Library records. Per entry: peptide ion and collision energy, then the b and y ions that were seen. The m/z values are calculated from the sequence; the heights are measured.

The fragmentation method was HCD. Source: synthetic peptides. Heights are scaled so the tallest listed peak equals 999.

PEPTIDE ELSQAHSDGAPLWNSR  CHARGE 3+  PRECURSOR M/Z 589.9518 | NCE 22
[243.134,30] b(2),
[281.640,20] y(4)++,
[376.194,50] y(3),
[386.709,999] y(6)++,
[422.227,20] y(7)++,
[498.723,30] b(10)++,
[547.249,20] b(11)++,
[562.273,250] y(4),
[655.815,40] y(12)++,
[675.357,110] y(5),
[719.845,30] y(13)++,
[763.361,330] y(14)++,
[772.410,320] y(6),
[996.438,140] b(10)

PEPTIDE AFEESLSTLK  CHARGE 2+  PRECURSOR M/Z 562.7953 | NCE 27
[147.113,60] y(1),
[219.113,659] b(2),
[260.197,30] y(2),
[324.700,10] y(6)++,
[348.155,110] b(3),
[361.245,60] y(3),
[448.277,200] y(4),
[453.743,40] y(8)++,
[477.198,30] b(4),
[527.277,180] y(9)++,
[561.361,100] y(5),
[648.393,300] y(6),
[777.435,460] y(7),
[906.478,999] y(8),
[1053.546,30] y(9)

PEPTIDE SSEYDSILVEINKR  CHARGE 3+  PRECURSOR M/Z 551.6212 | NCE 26
[175.071,460] b(2),
[175.119,30] y(1),
[303.214,10] y(2),
[304.114,110] b(3),
[330.195,30] y(5)++,
[379.730,70] y(6)++,
[417.257,50] y(3),
[436.272,140] y(7)++,
[467.177,20] b(4),
[492.814,70] y(8)++,
[530.341,70] y(4),
[536.330,230] y(9)++,
[593.843,450] y(10)++,
[659.383,160] y(5),
[675.375,999] y(11)++,
[739.896,919] y(12)++,
[758.452,140] y(6),
[783.412,210] y(13)++,
[871.536,120] y(7),
[984.620,10] y(8),
[1071.652,10] y(9),
[1186.679,10] y(10)

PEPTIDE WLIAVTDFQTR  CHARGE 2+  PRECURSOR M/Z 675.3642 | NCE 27
[175.119,20] y(1),
[276.167,20] y(2),
[300.171,809] b(2),
[404.225,20] y(3),
[413.255,180] b(3),
[433.722,20] y(7)++,
[484.292,110] b(4),
[525.783,50] y(9)++,
[551.294,110] y(4),
[583.360,60] b(5),
[666.321,120] y(5),
[767.368,599] y(6),
[866.437,460] y(7),
[937.474,899] y(8),
[1050.558,999] y(9),
[1163.642,100] y(10)

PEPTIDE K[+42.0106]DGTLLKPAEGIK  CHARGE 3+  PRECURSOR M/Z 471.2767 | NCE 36
[147.113,240] y(1),
[260.197,40] y(2),
[286.140,160] b(2),
[307.679,170] y(6)++,
[317.218,190] y(3),
[343.161,70] b(3),
[371.727,30] y(7)++,
[444.209,110] b(4),
[446.261,150] y(4),
[484.811,30] y(9)++,
[517.298,180] y(5),
[535.334,10] y(10)++,
[557.293,40] b(5),
[563.845,60] y(11)++,
[614.351,999] y(6),
[621.359,70] y(12)++,
[670.377,10] b(6),
[742.446,210] y(7),
[855.530,110] y(8),
[968.614,30] y(9)